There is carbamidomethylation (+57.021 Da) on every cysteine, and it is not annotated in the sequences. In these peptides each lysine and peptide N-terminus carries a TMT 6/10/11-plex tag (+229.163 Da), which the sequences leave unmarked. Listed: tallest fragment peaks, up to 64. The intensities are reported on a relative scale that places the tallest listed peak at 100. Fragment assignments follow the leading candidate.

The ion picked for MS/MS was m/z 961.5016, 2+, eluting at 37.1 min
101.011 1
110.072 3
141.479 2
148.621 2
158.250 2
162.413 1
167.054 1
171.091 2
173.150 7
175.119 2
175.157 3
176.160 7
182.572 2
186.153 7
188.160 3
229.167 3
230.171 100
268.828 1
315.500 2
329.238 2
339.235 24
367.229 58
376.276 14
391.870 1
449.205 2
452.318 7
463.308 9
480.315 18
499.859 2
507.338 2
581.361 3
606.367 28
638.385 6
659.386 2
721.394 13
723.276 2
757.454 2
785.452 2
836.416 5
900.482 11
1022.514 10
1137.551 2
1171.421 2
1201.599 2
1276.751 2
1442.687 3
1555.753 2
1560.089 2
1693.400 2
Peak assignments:
- Imm-H, 110.072
- intact tag, 230.171
- a1, 339.235
- b1, 367.229
- y1, 376.276
- int. FDSV, 449.205
- a2, 452.318
- y2, 463.308
- b2, 480.315
- b3, 581.361
- y3, 606.367
- b4, 638.385
- y4, 721.394
- a5, 757.454
- b5, 785.452
- y5, 836.416
- b6, 900.482
- y7, 1022.514
- y8, 1137.551
- b9, 1201.599
- y11, 1442.687
ID: HITGFDSVDDE(+14.02)SK (0.90)
Mods: methylation on E11 | Chemical formula: C78[13C]8H134N18[15N]2O29 | Theoretical neutral mass: 1920.9835 Da | Matched intensity: 83% | Bonds covered: 11 of 12 | Precursor neutral mass: 1920.989 Da | Residues the ladder does not order: S7-V8

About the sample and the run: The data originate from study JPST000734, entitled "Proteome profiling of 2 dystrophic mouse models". Sample source (organism): Mus musculus. The sample: strain: C57BL/6 background; material: tibialis anterior muscle; health: mixed: healthy and Duchenne muscular dystrophy models; time: 80 weeks of age; multiplexed genotypes: wild type, mdx, mdx52 (3 mice each); fraction: IEF fraction 45. The proteins underwent trypsin digestion. How were the spectra acquired? On Q Exactive, using HCD.